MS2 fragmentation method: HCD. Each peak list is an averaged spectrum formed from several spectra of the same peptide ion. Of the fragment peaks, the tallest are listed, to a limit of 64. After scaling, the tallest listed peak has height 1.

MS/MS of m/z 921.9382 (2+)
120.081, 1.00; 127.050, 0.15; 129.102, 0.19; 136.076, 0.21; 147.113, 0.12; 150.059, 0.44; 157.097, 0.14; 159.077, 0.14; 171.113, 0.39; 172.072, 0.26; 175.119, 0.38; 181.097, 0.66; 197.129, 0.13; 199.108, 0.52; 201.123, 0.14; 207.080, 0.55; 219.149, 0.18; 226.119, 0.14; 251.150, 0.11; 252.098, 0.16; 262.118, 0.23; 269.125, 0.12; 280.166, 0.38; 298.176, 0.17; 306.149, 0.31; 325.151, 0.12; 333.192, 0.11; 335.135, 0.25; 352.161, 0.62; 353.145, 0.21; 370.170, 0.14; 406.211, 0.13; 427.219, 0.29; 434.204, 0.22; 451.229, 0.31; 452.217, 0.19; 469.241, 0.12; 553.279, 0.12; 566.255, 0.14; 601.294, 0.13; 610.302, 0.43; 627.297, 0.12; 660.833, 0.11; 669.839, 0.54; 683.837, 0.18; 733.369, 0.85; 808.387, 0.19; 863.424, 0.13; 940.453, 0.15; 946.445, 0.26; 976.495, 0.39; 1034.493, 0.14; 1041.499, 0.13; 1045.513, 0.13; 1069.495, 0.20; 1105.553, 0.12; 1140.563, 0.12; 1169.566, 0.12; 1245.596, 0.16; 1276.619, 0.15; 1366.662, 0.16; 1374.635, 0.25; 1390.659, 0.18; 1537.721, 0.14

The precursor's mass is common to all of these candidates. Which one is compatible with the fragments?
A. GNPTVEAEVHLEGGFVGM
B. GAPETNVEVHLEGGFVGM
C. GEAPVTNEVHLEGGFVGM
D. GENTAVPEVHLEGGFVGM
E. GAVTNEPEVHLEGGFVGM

A.

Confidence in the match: 99%
Peak identities:
120.08  imm F
352.16  b(4)-H2O
207.08  y(2)
150.06  y(1)
280.17  int. PTV-H2O
451.23  b(5)-H2O
306.15  y(3)
427.22  int. PTVE
946.45  y(9)
172.07  b(2)
1374.64  y(13)
262.12  int. GGF
353.15  b(4)-NH3
452.22  b(5)-NH3
1390.66  b(14)
298.18  int. PTV
1245.60  y(12)
252.10  b(3)-NH3
1276.62  b(12)
370.17  b(4)
1537.72  b(15)
1034.49  b(10)
1045.51  y(10)
627.30  int. PTVEAE
269.13  b(3)
469.24  b(5)